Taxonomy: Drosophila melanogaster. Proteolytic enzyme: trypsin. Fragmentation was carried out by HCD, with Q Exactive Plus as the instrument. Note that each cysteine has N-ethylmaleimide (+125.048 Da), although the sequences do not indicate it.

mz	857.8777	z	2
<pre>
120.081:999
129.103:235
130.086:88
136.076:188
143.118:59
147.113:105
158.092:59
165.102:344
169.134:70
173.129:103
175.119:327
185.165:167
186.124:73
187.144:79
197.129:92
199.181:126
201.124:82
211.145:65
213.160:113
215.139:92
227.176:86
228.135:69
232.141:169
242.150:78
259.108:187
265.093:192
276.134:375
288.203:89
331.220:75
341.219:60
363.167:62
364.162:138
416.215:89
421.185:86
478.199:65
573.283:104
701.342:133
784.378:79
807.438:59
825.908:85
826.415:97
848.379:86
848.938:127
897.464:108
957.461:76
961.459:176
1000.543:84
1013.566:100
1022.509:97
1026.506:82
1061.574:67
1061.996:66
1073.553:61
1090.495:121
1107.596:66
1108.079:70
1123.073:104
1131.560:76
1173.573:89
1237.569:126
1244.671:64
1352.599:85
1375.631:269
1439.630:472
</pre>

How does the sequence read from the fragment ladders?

The precursor at m/z 857.8777, charge 2+, has a neutral mass of 1713.741 Da.

y series from the C-terminal end, starting value H2O + H+ (19.018):
y1 175.119: +156.101 = R
y2 232.141: +57.022 = G
y4 573.283: +341.142 = a gap that fits C(+125.05) + L/I (order open)
y5 701.342: +128.059 = Q
y6 848.379: +147.037 = M(+15.99)
y7 961.459: +113.080 = L/I
y8 1090.495: +129.036 = E
y9 1237.569: +147.074 = F
y10 1352.599: +115.030 = D
y11 1439.630: +87.031 = S
Between the last y ion and the whole peptide (MH+): 275.12 = a gap that fits F + Q, or K + M(+15.99) (order open)

b ions, from the N-terminus, starting at a proton (1.007):
b2 276.134: +275.127 = a gap that fits F + Q, or K + M(+15.99) (order open)
b3 363.167: +87.033 = S
b4 478.199: +115.032 = D

These steps get as far as (275.127 Da)SDFELM[Oxidation]Q(341.142 Da)GR, leaving the gaps open. I and L are not distinguished.

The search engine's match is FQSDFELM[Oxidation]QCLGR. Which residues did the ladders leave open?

275.127 Da is FQ, whose residues add up to 275.127.
341.142 Da is C[Nethylmaleimide]L, whose residues add up to 341.141.
Whole peptide: calculated 1713.749 Da, measured 1713.741.

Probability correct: 99%
Ions assigned: [(175.119, "y1 +R"), (232.141, "y2 +G"), (573.283, "y4 +CL"), (701.342, "y5 +Q"), (848.379, "y6 +M[Oxidation]"), (961.459, "y7 +L"), (1090.495, "y8 +E"), (1237.569, "y9 +F"), (1352.599, "y10 +D"), (1439.630, "y11 +S"), (276.134, "b2 +FQ"), (363.167, "b3 +S"), (478.199, "b4 +D"), (158.092, "y1-17"), (784.378, "y6-64"), (897.464, "y7-64"), (1026.506, "y8-64"), (1173.573, "y9-64"), (1375.631, "y11-64"), (259.108, "b2-17"), (120.081, "imm F")]